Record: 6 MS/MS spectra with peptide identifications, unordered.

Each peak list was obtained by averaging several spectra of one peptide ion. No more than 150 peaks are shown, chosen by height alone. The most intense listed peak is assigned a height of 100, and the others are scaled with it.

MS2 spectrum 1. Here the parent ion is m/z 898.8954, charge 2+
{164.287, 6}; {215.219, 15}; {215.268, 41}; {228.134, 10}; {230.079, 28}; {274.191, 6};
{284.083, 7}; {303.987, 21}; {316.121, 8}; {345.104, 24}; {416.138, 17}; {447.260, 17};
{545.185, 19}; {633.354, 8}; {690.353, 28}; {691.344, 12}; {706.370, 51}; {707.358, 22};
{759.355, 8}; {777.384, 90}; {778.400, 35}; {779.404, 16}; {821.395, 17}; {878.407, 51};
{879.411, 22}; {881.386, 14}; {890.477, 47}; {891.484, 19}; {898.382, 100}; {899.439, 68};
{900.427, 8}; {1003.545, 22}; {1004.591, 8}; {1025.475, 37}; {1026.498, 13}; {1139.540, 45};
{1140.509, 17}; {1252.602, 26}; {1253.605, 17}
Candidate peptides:
* NDDAELNFGN[+0.9840]GNFNVR (probable)
PTMs: deamidation on N10
Elemental formula: C75H109N23O29
Calculated mass: 1795.7762 Da
Bond coverage: 10 of 15
Protein: Nucleoside-specific channel-forming protein Tsx (tsx, P0A927)
Ion assignments: y6 at 706.370; y8 at 878.407; y10 at 1139.540; y9 at 1025.475; b2 at 230.079; y11 at 1252.602; b3 at 345.104; y8 isotope at 879.411; b5 at 545.185; y7 at 821.395; b4 at 416.138; y11 isotope at 1253.605; y12++ at 691.344; internal-LN at 228.134; internal-DAE at 316.121; y2 at 274.191

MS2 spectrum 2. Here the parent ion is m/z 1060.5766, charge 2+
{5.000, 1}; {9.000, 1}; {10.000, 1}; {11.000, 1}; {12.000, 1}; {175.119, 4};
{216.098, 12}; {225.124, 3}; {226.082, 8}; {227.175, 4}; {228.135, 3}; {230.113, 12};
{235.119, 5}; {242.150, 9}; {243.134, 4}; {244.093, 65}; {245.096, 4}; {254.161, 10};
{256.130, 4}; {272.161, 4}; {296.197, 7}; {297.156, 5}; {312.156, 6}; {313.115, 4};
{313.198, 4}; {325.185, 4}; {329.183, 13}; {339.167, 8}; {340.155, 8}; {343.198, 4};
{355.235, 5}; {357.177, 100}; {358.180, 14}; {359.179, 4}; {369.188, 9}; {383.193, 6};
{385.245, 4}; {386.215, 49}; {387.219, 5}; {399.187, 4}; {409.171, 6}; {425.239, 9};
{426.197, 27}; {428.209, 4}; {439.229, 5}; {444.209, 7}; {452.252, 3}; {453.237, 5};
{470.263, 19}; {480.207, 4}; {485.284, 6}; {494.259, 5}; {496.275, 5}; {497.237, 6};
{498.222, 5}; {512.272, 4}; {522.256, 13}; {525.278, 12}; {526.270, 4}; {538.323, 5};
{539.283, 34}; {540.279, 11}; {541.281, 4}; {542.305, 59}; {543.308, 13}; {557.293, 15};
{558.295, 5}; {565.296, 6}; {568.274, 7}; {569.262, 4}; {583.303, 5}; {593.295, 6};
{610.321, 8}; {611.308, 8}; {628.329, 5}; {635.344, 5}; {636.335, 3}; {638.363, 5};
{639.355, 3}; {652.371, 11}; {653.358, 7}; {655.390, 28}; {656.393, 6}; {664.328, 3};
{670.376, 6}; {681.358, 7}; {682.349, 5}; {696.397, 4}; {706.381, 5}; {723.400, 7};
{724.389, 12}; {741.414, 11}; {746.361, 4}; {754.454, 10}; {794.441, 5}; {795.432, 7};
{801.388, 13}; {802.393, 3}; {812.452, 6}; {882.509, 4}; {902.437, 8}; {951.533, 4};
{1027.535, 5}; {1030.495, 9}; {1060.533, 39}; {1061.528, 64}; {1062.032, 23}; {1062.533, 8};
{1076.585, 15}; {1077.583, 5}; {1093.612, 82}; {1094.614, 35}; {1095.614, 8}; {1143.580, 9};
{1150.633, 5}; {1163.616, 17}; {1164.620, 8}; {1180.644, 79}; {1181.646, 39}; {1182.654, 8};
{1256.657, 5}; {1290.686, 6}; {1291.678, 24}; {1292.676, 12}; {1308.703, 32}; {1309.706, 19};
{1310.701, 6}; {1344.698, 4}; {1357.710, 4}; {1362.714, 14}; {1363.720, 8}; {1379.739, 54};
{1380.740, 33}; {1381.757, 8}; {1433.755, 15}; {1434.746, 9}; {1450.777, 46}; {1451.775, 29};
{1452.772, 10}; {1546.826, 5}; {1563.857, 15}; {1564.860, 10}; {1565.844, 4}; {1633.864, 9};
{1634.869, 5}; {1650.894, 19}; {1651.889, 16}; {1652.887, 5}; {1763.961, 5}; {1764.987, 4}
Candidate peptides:
* NELLSLAAQSPNQVIGVRPN (confident)
PTMs: none
Elemental formula: C91H154N28O30
Calculated mass: 2119.1386 Da
Bond coverage: 16 of 19
Ion assignments: b3 at 357.177; y10 at 1093.612; y11 at 1180.644; b2 at 244.093; y5 at 542.305; y13 at 1379.739; y3 at 386.215; y14 at 1450.777; y11 isotope at 1181.646; y10 isotope at 1094.614; b5-H2O at 539.283; y13 isotope at 1380.740; y12 at 1308.703; y14 isotope at 1451.775; y6 at 655.390; y12-NH3 at 1291.678; b4 at 470.263; y16 at 1650.894; y12 isotope at 1309.706; y11-NH3 at 1163.616; y16 isotope at 1651.889; y14-NH3 at 1433.755; y15 at 1563.857; y10-NH3 at 1076.585; b5 at 557.293; y13-NH3 at 1362.714; b3 isotope at 358.180; y5 isotope at 543.308; a3 at 329.183; y5-NH3 at 525.278; y12-NH3 isotope at 1292.676; y2 at 230.113; b7-NH3 at 724.389; a2 at 216.098; b5-H2O isotope at 540.279; b6-H2O at 652.371; b7 at 741.414; internal-RP at 254.161; y14 2nd isotope at 1452.772; y15 isotope at 1564.860; y7 at 754.454; y14-NH3 isotope at 1434.746; y3-NH3 at 369.188; y16-NH3 at 1633.864; y13 2nd isotope at 1381.757; y10 2nd isotope at 1095.614; b3-H2O at 339.167; y11 2nd isotope at 1182.654; y11-NH3 isotope at 1164.620; y13-NH3 isotope at 1363.720; b2-H2O at 226.082; b8-NH3 at 795.432; b7-H2O at 723.400; y6 isotope at 656.393; b6 at 670.376; y4 at 485.284; y12 2nd isotope at 1310.701; b8 at 812.452; y12-H2O at 1290.686; b8-H2O at 794.441; b10 at 1027.535; y16-NH3 isotope at 1634.869; y15-NH3 at 1546.826; y3 isotope at 387.219; b4-NH3 at 453.237; b5 isotope at 558.295; y10-NH3 isotope at 1077.583; y6-NH3 at 638.363; y16 2nd isotope at 1652.887; internal-PNQV at 439.229; b2 isotope at 245.096; internal-GVR at 313.198; internal-EL at 243.134; internal-SLA at 272.161; b5-H2O 2nd isotope at 541.281; internal-SLAA at 343.198; y8 at 882.509; b3 2nd isotope at 359.179; internal-LL at 227.175; internal-LSLA at 385.245; y15 2nd isotope at 1565.844; internal-QV at 228.135; b4-H2O at 452.252; internal-EL-H2O at 225.124

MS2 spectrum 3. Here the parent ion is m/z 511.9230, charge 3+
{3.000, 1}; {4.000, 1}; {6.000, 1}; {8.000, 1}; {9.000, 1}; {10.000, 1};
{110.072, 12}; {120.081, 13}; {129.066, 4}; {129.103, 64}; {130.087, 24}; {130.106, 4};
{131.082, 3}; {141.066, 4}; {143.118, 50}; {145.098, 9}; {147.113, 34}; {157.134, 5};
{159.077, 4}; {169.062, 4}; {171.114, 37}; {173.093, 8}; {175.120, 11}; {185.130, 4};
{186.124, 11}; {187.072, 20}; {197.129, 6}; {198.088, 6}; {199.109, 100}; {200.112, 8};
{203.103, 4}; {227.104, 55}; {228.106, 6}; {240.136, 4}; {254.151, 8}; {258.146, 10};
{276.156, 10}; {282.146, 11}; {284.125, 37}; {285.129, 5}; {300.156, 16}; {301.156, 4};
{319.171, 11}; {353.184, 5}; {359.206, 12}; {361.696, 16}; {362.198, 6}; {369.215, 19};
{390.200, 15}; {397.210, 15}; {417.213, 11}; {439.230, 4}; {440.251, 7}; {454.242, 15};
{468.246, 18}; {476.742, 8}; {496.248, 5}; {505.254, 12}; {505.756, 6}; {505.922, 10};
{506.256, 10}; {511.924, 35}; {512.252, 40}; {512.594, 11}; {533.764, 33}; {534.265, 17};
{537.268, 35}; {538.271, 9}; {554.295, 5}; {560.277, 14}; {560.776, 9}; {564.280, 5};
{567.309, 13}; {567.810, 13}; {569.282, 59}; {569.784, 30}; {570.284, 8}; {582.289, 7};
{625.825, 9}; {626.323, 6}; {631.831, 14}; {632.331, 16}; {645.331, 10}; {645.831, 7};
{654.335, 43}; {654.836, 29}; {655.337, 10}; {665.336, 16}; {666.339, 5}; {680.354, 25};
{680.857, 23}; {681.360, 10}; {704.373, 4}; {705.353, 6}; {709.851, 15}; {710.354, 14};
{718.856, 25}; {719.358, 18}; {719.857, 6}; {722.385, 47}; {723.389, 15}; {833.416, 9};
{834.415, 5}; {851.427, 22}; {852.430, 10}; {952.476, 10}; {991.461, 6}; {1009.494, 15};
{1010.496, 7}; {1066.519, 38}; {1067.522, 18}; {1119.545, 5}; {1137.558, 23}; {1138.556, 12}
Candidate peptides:
* PEGLAGGTEGKFNEK (confident)
PTMs: none
Elemental formula: C66H104N18O24
Calculated mass: 1532.7471 Da
Bond coverage: 13 of 14
Protein: Ferrienterobactin receptor (fepA, P05825)
Ion assignments: a2 at 199.109; y1-H2O at 129.103; y11++ at 569.282; b2 at 227.104; internal-GL-CO at 143.118; y6 at 722.385; y13++ at 654.335; prec+++ isotope at 512.252; y10 at 1066.519; internal-GL at 171.114; b3 at 284.125; y4 at 537.268; prec+++ at 511.924; y1 at 147.113; y10++ at 533.764; y11++ isotope at 569.784; y13++ isotope at 654.836; y14++ at 718.856; y1-NH3 at 130.087; y11 at 1137.558; y7 at 851.427; internal-EG at 187.072; a4 at 369.215; y10 isotope at 1067.522; y14++ isotope at 719.358; b5 at 468.246; y10++ isotope at 534.265; internal-EGL at 300.156; y6++ at 361.696; y6 isotope at 723.389; y3 at 390.200; b4 at 397.210; y14-H2O++ at 709.851; y9 at 1009.494; y14-H2O++ isotope at 710.354; y11-H2O++ at 560.277; imm(F) at 120.081; y9++ at 505.254; y11 isotope at 1138.556; internal-GK at 186.124; prec+++ 2nd isotope at 512.594; internal-EGL-H2O at 282.146; y7-H2O++ at 417.213; y8 at 952.476; y13++ 2nd isotope at 655.337; y2-H2O at 258.146; prec-H2O+++ isotope at 506.256; prec-H2O+++ at 505.922; y2 at 276.156; y13-H2O++ at 645.331; y7 isotope at 852.430; y7-H2O at 833.416; y11-H2O++ isotope at 560.776; y12++ at 625.825; y4 isotope at 538.271; a2 isotope at 200.112; y8++ at 476.742; y11++ 2nd isotope at 570.284; y13-H2O++ isotope at 645.831; a5 at 440.251; y9 isotope at 1010.496; b7 at 582.289; y6-NH3 at 705.353; y14++ 2nd isotope at 719.857; y6++ isotope at 362.198; y12++ isotope at 626.323; y9++ isotope at 505.756; b2 isotope at 228.106; y6-NH3++ at 353.184; y9-H2O++ at 496.248; b3 isotope at 285.129; b7-H2O at 564.280; internal-LA-CO at 157.134; y7-H2O isotope at 834.415; a7 at 554.295; y11-H2O at 1119.545; internal-GT-H2O at 141.066; y6-H2O at 704.373; internal-EG-H2O at 169.062; internal-EGL isotope at 301.156; internal-GT at 159.077; internal-AG at 129.066; y1-H2O isotope at 130.106; internal-LA at 185.130; internal-GT-CO at 131.082

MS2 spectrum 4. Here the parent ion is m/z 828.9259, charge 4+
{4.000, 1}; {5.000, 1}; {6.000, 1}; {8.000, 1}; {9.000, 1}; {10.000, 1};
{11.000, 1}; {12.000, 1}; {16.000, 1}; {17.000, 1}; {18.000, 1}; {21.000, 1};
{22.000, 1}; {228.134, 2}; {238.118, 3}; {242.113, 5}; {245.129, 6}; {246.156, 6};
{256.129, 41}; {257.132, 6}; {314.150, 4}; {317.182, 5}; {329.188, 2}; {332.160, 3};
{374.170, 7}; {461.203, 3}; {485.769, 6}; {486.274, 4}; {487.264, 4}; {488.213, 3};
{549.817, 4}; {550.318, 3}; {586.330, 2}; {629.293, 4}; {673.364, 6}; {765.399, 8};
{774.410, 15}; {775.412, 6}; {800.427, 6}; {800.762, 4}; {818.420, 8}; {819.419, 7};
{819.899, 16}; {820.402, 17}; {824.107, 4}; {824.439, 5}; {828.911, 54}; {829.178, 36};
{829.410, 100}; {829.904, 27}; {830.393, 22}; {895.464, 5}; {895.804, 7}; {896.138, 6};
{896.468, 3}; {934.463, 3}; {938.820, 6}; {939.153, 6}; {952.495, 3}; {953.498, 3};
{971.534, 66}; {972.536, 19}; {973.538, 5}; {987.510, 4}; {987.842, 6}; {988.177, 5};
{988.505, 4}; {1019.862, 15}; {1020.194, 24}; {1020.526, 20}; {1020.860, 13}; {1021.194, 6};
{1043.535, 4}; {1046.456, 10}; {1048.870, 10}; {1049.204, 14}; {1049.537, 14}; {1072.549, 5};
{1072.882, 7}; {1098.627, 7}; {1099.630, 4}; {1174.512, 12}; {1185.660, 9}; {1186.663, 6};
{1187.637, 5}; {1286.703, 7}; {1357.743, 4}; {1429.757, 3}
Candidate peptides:
* PASPFENTAPARPTSSTATAATSKPVTSVASGPR (probable)
PTMs: none
Elemental formula: C141H230N42O50
Calculated mass: 3311.6746 Da
Bond coverage: 14 of 33
Ion assignments: b3 at 256.129; y31+++ isotope at 1020.194; y31+++ 2nd isotope at 1020.526; y31+++ at 1019.862; y8 at 774.410; y32+++ isotope at 1049.204; y32+++ 2nd isotope at 1049.537; y31+++ 3rd isotope at 1020.860; y32+++ at 1048.870; y12 at 1185.660; y33+++ isotope at 1072.882; y28+++ isotope at 895.804; y13 at 1286.703; internal-PFE at 374.170; y11 at 1098.627; y7 at 673.364; y10++ at 485.769; y28+++ 2nd isotope at 896.138; internal-PF at 245.129; y12 isotope at 1186.663; b3 isotope at 257.132; y30+++ isotope at 987.842; y8 isotope at 775.412; internal-TSK at 317.182; y28+++ at 895.464; y33+++ at 1072.549; internal-SGP at 242.113; y30+++ 2nd isotope at 988.177; internal-SPF-H2O at 314.150; y11 isotope at 1099.630; y11++ at 549.817; y5 at 487.264; y14 at 1357.743; y10++ isotope at 486.274; y30+++ 3rd isotope at 988.505; b6 at 629.293; y30+++ at 987.510; y11++ isotope at 550.318; b3-H2O at 238.118; y28+++ 3rd isotope at 896.468; internal-PFEN at 488.213; internal-SPFE at 461.203; internal-SPF at 332.160; y6 at 586.330; a3 at 228.134

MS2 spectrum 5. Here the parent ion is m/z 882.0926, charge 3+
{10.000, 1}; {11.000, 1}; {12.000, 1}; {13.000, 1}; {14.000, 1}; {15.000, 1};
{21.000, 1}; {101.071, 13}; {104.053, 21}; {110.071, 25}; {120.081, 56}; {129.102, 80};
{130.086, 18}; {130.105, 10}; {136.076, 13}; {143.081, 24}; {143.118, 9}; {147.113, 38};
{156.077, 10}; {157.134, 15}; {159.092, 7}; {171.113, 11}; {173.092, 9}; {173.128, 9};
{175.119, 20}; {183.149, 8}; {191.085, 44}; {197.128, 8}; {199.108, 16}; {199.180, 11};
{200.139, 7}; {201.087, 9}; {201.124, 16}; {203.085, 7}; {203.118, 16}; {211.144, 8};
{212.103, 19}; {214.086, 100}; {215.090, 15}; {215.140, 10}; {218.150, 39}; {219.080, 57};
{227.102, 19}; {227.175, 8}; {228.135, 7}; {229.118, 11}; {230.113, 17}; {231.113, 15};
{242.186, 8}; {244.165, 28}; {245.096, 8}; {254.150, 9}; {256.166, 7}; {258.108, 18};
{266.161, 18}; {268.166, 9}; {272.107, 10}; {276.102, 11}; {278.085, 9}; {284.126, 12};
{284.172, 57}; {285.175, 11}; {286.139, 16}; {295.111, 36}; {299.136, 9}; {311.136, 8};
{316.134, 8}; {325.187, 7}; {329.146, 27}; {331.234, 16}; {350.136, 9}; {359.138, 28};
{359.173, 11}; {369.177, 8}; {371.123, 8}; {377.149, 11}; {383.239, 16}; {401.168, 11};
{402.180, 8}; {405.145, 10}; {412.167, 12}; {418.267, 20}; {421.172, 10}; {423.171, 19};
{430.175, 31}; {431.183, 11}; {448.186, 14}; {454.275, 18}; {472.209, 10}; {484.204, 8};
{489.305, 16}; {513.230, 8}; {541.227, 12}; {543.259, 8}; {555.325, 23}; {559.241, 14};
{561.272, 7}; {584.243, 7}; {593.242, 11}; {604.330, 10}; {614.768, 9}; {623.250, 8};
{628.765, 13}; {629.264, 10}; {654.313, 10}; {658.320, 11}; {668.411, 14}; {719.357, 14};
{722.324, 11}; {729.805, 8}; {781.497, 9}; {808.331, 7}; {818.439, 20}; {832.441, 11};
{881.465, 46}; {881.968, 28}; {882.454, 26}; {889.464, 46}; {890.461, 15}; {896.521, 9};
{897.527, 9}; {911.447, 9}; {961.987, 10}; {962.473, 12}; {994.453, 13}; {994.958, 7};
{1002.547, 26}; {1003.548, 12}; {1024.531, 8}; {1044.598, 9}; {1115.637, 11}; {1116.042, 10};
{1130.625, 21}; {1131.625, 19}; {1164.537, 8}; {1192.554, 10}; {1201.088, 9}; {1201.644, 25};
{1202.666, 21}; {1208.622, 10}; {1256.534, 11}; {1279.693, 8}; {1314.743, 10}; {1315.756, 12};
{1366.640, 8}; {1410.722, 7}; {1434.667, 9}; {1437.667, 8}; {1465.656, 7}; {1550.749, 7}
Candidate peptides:
* N[+0.9840]MDTVGTFSM[+15.9949]ASALASFDILTAVHK (probable)
PTMs: deamidation on N1 and oxidation on M10
Elemental formula: C115H182N28O39S2
Calculated mass: 2643.2560 Da
Bond coverage: 12 of 24
Protein: GMP reductase (guaC, P60560)
Ion assignments: y1-H2O at 129.102; a2 at 219.080; y2 at 284.172; imm(F) at 120.081; y17++ at 889.464; y1 at 147.113; y11 at 1201.644; imm(H) at 110.071; y5 at 555.325; y10 at 1130.625; y11 isotope at 1202.666; imm(M) at 104.053; internal-ASA-H2O at 212.103; y10 isotope at 1131.625; y1-NH3 at 130.086; y2-H2O at 266.161; y4 at 454.275; internal-ASA at 230.113; y3 at 383.239; y6 at 668.411; y12 isotope at 1315.756; internal-M[+15.9949]ASA at 377.149; y2 isotope at 285.175; y12 at 1314.743; internal-ASFD at 421.172; y1-H2O isotope at 130.105; y8 isotope at 897.527; internal-SFD at 350.136; y8 at 896.521; y7 at 781.497; internal-ALA at 256.166

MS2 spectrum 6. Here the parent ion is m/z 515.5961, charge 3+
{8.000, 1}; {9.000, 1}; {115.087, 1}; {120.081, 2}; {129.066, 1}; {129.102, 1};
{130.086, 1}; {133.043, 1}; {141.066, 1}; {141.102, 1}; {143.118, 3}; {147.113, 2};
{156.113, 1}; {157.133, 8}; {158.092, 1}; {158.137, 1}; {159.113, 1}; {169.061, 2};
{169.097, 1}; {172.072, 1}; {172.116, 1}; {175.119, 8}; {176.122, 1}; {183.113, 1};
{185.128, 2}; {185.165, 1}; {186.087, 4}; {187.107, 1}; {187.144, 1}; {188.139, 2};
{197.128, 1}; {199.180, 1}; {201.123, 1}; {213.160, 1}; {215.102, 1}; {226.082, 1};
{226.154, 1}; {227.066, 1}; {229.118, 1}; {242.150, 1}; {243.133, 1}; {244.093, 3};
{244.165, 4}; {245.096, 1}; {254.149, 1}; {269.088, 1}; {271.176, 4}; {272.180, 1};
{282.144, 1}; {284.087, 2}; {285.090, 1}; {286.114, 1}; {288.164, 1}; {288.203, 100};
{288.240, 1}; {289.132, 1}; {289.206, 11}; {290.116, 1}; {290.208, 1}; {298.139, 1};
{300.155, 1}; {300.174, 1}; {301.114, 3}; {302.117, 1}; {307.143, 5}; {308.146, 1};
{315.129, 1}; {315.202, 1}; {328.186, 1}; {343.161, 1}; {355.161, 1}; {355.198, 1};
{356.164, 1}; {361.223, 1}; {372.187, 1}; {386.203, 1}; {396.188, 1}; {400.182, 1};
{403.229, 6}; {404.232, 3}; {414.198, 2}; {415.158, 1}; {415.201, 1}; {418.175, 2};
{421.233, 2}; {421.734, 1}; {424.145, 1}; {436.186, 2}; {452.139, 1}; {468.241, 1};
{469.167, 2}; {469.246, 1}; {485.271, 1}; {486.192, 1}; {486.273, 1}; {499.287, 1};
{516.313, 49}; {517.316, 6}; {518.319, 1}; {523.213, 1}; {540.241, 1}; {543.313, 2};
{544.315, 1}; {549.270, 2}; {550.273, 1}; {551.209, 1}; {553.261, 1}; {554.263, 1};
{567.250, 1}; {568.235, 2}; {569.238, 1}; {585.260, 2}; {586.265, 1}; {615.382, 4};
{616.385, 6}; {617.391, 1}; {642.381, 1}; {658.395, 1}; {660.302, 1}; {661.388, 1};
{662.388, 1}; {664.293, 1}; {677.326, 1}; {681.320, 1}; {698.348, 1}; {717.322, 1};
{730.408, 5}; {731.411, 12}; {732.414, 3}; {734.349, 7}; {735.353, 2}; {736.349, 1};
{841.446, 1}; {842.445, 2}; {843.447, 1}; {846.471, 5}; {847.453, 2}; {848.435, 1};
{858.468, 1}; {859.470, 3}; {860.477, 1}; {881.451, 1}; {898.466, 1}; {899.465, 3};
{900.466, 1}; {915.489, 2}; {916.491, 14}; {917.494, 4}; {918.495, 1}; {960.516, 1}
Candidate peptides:
* NGNEAVLIGQLEC[+57.0215]K (probable)
PTMs: carbamidomethylation on C13
Elemental formula: C64H109N19O23S
Calculated mass: 1543.7664 Da
Bond coverage: 12 of 13
Protein: HTH-type transcriptional repressor AllR (allR, P0ACN4)
Ion assignments: y6 at 734.349; y2 at 307.143; y4 at 549.270; y3-H2O at 418.175; y6 isotope at 735.353; b6-NH3 at 568.235; y3 at 436.186; b6 at 585.260; b5-NH3 at 469.167; y1 at 147.113; y1-H2O at 129.102; b5 at 486.192; b4 at 415.158; y1-NH3 at 130.086; b7 at 698.348; b7-NH3 at 681.320; y5-NH3 at 660.302; b2 at 172.072; b3-NH3 at 269.088; y4 isotope at 550.273; y2-H2O at 289.132; y6 2nd isotope at 736.349; b3 at 286.114; y6-NH3 at 717.322; y2 isotope at 308.146; b6-H2O at 567.250; b6 isotope at 586.265; y8 at 960.516; y5 at 677.326; b6-NH3 isotope at 569.238; y2-NH3 at 290.116; imm(C(cam)) at 133.043

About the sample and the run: Organism: Escherichia coli. Fragmentation mode: HCD.